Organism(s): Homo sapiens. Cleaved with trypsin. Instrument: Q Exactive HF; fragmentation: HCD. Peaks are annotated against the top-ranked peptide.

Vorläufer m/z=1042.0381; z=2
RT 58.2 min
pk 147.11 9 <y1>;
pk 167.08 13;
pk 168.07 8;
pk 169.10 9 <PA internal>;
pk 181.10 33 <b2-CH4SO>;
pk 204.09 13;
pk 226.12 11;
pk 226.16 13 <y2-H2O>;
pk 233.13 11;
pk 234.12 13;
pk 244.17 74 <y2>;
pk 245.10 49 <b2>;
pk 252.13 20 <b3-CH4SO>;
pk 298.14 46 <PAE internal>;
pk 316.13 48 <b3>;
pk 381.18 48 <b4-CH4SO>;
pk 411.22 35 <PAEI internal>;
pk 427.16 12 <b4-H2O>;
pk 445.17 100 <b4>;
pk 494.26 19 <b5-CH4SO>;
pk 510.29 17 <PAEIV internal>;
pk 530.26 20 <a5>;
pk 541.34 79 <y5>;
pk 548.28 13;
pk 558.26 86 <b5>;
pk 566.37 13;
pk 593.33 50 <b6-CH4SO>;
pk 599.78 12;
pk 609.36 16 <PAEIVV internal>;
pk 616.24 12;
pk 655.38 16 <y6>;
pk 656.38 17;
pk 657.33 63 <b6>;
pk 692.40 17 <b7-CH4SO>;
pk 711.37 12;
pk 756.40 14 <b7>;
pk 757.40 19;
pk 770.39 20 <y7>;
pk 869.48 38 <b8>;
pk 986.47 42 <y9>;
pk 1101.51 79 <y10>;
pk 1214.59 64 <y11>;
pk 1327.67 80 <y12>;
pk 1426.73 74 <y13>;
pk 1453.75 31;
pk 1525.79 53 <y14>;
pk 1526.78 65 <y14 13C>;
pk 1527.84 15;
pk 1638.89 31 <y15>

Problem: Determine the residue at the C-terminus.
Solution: The residue is lysine (K).

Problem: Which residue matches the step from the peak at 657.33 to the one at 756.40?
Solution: With a residue mass of 99.07, valine (V) matches the gap of 99.07.

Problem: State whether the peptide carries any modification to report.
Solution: Yes, the peptide carries oxidation on M1.

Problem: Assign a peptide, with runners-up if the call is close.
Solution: M[Oxidation]PAEIVVLLDSEDNPSLPK (confidence 99%)

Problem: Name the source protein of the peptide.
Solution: Spindlin interactor and repressor of chromatin-binding protein (SPINDOC, Q9BUA3), residues 171 to 189.

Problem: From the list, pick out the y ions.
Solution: y1, y2, y5, y6, y7, y9, y10, y11, y12, y13, y14 and y15.

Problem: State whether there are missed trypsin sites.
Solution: Missed sites: 0.